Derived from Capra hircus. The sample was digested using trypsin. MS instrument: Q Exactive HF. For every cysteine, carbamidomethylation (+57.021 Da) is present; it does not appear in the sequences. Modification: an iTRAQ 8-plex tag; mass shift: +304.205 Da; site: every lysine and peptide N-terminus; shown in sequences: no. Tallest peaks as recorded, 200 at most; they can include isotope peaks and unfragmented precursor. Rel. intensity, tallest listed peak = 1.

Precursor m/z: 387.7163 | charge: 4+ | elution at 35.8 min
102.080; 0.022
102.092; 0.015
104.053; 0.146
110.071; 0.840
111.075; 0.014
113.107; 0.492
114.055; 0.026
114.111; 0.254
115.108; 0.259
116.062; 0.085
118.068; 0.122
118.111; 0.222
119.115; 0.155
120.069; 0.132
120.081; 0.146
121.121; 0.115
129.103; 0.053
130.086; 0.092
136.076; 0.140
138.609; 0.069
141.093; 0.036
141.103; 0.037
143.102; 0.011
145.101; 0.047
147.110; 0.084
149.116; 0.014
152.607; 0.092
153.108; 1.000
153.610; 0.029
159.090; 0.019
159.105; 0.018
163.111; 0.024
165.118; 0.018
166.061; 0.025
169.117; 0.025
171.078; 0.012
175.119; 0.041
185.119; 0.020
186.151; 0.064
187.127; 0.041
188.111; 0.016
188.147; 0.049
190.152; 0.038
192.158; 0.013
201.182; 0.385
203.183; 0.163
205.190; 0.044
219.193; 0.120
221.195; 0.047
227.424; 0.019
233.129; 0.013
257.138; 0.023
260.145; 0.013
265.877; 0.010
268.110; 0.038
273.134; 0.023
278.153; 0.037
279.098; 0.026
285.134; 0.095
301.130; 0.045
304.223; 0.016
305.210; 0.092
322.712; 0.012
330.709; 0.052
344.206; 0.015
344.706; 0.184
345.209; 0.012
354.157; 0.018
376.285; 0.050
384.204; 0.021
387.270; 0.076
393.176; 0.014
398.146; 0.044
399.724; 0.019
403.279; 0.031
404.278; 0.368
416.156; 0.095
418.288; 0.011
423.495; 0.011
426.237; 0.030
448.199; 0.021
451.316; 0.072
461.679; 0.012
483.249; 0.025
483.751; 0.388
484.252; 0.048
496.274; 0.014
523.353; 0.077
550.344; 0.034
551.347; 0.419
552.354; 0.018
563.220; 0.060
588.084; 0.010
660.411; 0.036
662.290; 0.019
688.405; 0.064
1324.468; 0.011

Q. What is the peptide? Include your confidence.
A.
1) VFHYDMK [high, 98%]

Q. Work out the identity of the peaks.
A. imm(M) = 104.05; imm(H) = 110.07; imm(H) isotope = 111.08; tag reporter = 113.11; tag reporter = 114.11; tag reporter = 115.11; tag reporter = 118.11; tag reporter = 119.12; tag reporter = 121.12; imm(Y) = 136.08; int. FH-CO = 257.14; int. HY-CO = 273.13; int. YD = 279.10; int. FH = 285.13; int. HY = 301.13; whole tag = 305.21; b3++ = 344.71; b3++ isotope = 345.21; a1 = 376.29; b1 = 404.28; int. HYD = 416.16; b4++ = 426.24; int. FHY = 448.20; y1 = 451.32; b5++ = 483.75; b5++ isotope = 484.25; a2 = 523.35; b2 = 551.35; b2 isotope = 552.35; int. FHYD = 563.22; a3 = 660.41; b3 = 688.41

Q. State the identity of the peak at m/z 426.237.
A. m/z 426.237 is identified as b4++, representing the first 4 residues (VFHY), charge 2+.